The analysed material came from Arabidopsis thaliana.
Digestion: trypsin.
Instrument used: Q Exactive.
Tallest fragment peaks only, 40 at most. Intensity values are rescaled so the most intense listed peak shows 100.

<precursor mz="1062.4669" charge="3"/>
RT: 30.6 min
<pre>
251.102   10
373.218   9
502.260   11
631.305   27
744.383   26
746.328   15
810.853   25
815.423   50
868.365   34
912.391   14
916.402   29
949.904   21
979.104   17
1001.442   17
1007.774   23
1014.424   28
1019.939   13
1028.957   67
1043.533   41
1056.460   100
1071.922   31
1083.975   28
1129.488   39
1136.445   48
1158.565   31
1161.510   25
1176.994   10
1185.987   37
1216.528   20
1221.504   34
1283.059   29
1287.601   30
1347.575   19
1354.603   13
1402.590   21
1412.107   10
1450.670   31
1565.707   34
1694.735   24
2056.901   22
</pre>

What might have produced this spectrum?
YSLQEDQHQPQHEDYEDEVAIEETPR
Assignment confidence: 0.99
Also possible: none in contention

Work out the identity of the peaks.
251.102 b2
373.218 y3
502.260 y4
631.305 y5
744.383 y6
746.328 b12 2+
810.853 b13 2+
815.423 y7
868.365 b14 2+
916.402 y15 2+
949.904 b15 2+
979.104 y24 3+
1001.442 b8
1014.424 b16 2+
1019.939 y17-H2O 2+
1028.957 y17 2+
1043.533 y9
1056.460 precursor-H2O 3+
1071.922 b17 2+
1083.975 y18-H2O 2+
1129.488 b9
1136.445 b18 2+
1158.565 y10
1161.510 y19 2+
1176.994 b19-H2O 2+
1185.987 b19 2+
1216.528 y20-H2O 2+
1221.504 b20 2+
1283.059 y21 2+
1287.601 y11
1347.575 y22 2+
1354.603 b11
1402.590 y23-H2O 2+
1450.670 y12
1565.707 y13
1694.735 y14
2056.901 y17